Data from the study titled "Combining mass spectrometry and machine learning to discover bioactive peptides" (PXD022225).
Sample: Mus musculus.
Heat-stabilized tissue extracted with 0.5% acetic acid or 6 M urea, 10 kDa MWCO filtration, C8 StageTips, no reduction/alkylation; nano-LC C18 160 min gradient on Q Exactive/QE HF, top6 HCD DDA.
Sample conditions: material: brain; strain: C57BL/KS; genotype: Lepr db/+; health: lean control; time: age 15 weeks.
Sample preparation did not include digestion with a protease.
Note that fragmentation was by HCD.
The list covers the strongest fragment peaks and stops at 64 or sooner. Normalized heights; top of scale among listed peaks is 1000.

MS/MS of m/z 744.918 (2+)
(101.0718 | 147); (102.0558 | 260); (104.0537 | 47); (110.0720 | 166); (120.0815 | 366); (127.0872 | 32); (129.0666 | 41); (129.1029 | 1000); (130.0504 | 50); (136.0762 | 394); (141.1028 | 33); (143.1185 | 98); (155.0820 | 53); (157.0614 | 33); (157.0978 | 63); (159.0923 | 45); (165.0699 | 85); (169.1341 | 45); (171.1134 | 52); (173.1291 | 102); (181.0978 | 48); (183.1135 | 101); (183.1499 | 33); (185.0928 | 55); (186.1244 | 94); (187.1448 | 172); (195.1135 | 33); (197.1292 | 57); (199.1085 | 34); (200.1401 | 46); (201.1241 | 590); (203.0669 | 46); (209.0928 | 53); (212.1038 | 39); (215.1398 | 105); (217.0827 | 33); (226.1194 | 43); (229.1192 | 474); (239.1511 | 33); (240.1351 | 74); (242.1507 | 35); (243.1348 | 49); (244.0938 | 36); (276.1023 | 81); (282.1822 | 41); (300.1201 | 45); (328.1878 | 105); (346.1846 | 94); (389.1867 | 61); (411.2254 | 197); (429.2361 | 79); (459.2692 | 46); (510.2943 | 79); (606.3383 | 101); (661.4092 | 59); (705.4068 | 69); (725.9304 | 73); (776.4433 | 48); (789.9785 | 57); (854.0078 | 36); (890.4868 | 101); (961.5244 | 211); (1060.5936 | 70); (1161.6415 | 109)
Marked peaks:
imm(F): 120.08
a_2: 201.12
b_2: 229.12
b_3: 328.19
y_3: 346.18
b_4-H2O: 411.23
b_4: 429.24
y_4: 459.27
b_5-H2O: 510.29
y_5: 606.34
y_6: 705.41
y_7: 776.44
y_8: 890.49
y_9: 961.52
y_10: 1060.59
y_11: 1161.64
Top candidate: DIVTVANAVFLRNG (99%)
Elemental formula: C66H109N19O20 | Theoretical neutral mass: 1487.8096 Da | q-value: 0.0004 | Protein: Glia-derived nexin (Serpine2, Q07235) | Position in protein: 106-119 | Precursor neutral mass: 1487.821 Da | Order not fixed by the main ion series: D1-I2, R12-G14